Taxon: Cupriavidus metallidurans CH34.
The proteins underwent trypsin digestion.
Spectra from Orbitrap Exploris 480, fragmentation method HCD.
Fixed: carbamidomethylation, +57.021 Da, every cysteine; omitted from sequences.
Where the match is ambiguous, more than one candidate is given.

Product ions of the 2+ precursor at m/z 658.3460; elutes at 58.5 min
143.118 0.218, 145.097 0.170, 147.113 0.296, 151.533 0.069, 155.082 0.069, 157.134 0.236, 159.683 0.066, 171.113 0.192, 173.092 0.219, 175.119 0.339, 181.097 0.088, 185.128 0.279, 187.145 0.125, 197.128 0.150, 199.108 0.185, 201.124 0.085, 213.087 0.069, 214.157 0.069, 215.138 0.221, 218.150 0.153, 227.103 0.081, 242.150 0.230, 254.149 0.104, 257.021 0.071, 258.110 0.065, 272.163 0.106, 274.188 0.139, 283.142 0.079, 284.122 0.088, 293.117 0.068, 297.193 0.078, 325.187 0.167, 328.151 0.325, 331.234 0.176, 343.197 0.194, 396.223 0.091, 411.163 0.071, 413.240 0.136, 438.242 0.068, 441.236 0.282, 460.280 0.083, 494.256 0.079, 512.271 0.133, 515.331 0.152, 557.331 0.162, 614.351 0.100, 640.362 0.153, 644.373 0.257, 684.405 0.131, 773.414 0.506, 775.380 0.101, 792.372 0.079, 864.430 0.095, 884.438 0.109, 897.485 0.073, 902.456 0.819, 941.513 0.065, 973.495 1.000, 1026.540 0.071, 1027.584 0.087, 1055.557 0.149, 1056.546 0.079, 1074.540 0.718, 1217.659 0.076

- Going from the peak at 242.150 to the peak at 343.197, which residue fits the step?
  The peaks are 101.047 apart, matching threonine (T) with residue mass 101.048.

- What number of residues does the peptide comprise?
  It has 12 residues.

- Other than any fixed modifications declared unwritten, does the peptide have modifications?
  None.

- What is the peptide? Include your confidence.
  AGLTAEEEQIVR, 99%

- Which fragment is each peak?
    143.118 int(GL-CO)
  145.097 int(TA-CO)
  155.082 int(TA-H2O)
  171.113 int(GL)
  173.092 int(TA)
  175.119 y1
  187.145 int(LT-CO)
  197.128 int(LT-H2O)
  214.157 a3
  215.138 int(LT)
  242.150 b3
  258.110 int(EQ)
  274.188 y2
  325.187 b4-H2O
  343.197 b4
  396.223 b5-H2O
  515.331 y4
  644.373 y5
  773.414 y6
  884.438 y7-H2O
  902.456 y7
  973.495 y8
  1074.540 y9

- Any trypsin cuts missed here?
  Zero missed sites.

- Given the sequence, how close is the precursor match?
  The theoretical value, m/z 658.3462, yields a relative error of -0.4 ppm.

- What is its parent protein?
  Transcriptional regulator, MarR-family (Rmet_3441, Q1LHR3), residues 148 to 159.

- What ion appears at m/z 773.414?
  The ion y6 accounts for m/z 773.414: the last 6 residues (EEQIVR), charge 1+.